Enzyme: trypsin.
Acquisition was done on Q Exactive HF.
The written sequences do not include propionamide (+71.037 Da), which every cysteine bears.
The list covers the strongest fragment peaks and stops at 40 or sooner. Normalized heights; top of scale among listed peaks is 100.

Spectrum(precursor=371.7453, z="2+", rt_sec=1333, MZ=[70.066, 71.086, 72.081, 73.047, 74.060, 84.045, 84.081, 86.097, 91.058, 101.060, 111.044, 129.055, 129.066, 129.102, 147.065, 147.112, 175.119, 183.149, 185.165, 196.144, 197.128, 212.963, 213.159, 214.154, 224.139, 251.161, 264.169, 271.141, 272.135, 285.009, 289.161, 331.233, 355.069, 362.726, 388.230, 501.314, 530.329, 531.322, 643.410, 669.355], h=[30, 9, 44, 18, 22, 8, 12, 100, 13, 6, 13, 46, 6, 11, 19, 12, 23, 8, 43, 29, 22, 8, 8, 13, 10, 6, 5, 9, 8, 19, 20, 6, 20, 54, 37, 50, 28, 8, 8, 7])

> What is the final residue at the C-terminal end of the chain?
Lysine [K].

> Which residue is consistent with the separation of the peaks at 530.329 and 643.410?
The residue mass of leucine or isoleucine (L/I) is 113.084, which matches the gap of 113.081.

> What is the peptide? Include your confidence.
VIAQALK, probability 0.95

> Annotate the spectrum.
y1 (147.11), y3 (331.23), y5 (530.33), y6 (643.41), b2 (213.16), y1-H2O (129.10), a2 (185.17), internal AQA (271.14), Imm-V (72.08), Imm-Q-NH3 (84.05), Imm-K-NH3 (84.08), Imm-L/I (86.10)

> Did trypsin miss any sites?
There are none.

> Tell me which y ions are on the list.
y1, y3, y5 and y6.

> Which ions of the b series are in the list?
b2.

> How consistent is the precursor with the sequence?
Since the calculated m/z is 371.7447, the error works out to +1.6 ppm.